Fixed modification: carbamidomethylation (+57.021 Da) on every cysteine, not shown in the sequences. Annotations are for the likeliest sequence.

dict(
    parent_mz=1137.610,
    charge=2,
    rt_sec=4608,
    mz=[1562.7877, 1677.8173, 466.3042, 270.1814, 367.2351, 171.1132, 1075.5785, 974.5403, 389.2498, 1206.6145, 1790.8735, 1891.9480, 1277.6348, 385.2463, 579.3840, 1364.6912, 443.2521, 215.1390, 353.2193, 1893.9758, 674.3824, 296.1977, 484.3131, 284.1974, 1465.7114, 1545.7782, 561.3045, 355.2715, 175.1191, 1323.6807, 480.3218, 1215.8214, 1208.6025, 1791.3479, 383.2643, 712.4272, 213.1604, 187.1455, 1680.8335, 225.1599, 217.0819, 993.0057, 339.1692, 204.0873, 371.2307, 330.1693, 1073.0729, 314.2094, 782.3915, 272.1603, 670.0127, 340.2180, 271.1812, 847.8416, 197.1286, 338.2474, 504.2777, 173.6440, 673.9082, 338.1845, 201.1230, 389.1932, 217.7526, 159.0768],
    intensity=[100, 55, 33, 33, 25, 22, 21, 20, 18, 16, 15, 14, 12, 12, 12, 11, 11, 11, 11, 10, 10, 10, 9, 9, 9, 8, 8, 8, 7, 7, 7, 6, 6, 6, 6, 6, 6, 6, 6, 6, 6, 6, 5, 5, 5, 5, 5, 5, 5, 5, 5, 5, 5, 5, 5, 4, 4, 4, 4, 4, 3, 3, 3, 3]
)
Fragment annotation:
ion	m/z
y1 +R	175.1191
y3 +LT	389.2498
y4 +D	504.2777
y5 +G	561.3045
y6 +L	674.3824
y10	974.5403
y11 +T	1075.5785
y12 +M	1206.6145
y13 +A	1277.6348
y14 +S	1364.6912
y15 +T	1465.7114
y16 +P	1562.7877
y17 +D	1677.8173
y18 +I	1790.8735
y19 +T	1891.9480
b2 +VA	171.1132
b3 +V	270.1814
b4 +L	383.2643
b5 +T	484.3131
b7 +ID	712.4272
y16-NH3	1545.7782
b5-H2O	466.3042
b6-H2O	579.3840
a4	355.2715
internal SA	159.0768
internal LT-CO	187.1455
internal LT-H2O	197.1286
internal VL	213.1604
internal LT	215.1390
internal AVL	284.1974
internal VLT-H2O	296.1977
internal VLT	314.2094
internal AVLT	385.2463
internal LTID	443.2521
Proposed sequence: VAVLTIDPTSAMTGGSVLGDLTR (prob. 99%)
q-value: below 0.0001
Order not fixed by the main ion series: V1-A2, G14-V17, L21-T22

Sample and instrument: The runs appear to be proteomic (1 µg total) injections of what may be sand samples, possibly extracted with acetic acid. They fall into two groups (e1 and e2) with three runs each. Enzyme used for proteolysis: trypsin. MS2 fragmentation method: HCD.